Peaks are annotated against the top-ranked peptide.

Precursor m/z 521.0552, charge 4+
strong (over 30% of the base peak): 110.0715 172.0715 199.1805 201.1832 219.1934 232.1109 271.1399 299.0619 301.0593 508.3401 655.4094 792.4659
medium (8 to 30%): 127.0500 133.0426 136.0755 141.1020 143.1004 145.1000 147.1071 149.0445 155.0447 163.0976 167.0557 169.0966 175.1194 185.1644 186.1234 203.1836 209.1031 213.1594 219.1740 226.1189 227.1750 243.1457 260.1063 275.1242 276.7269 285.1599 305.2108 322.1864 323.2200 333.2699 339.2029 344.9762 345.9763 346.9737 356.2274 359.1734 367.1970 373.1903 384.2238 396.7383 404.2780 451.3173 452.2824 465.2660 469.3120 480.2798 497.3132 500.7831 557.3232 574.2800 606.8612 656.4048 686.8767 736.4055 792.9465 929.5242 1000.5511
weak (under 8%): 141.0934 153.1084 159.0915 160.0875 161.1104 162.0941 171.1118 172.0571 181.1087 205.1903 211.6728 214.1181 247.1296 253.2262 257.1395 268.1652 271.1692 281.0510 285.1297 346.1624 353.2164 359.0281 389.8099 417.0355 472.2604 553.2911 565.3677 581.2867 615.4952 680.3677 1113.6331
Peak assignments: 110.0715 = imm H | 133.0426 = imm C(cam) | 199.1805 = a2+ | 227.1750 = b2+ | 271.1399 = internal-GNV | 305.2108 = cleaved tag | 322.1864 = internal-LAH | 346.1624 = internal-AHH | 359.1734 = internal-VC[+57.0215]V | 373.1903 = internal-LVC[+57.0215] | 384.2238 = internal-LGNV | 396.7383 = y4++ | 451.3173 = y1+ | 465.2660 = y5++ | 469.3120 = a5+ | 472.2604 = internal-VLVC[+57.0215] | 480.2798 = b5-NH3+ | 497.3132 = b5+ | 500.7831 = y6++ | 508.3401 = y2+ | 557.3232 = y7++ | 606.8612 = y8++ | 655.4094 = y3+ | 686.8767 = y9++ | 736.4055 = y10++ | 792.4659 = y4+ | 792.9465 = y11++ | 929.5242 = y5+ | 1000.5511 = y6+ | 1113.6331 = y7+
Candidates:
- LLGNVLVC[+57.0215]VLAHHFGK[+304.2054], probability 0.99
Modifications: carbamidomethylation on C8 and an iTRAQ 8-plex tag on K16 | Intensity explained: 42% | Protein match: Hemoglobin subunit beta (HBB, P68871) | Residues: 106-121 | Protein's organism: Homo sapiens | Order not fixed by the main ion series: G3-V5

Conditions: The biological source of the sample is Homo sapiens. Tissue ground in liquid nitrogen, extracted in SDS/DTT/Tris buffer at 95 °C with sonication, tryptic digestion, iTRAQ labelling, LC-MS/MS on a Q Exactive. Sample details: material: uterosacral ligament connective tissue. The enzyme used for digestion was trypsin. MS instrument: Q Exactive.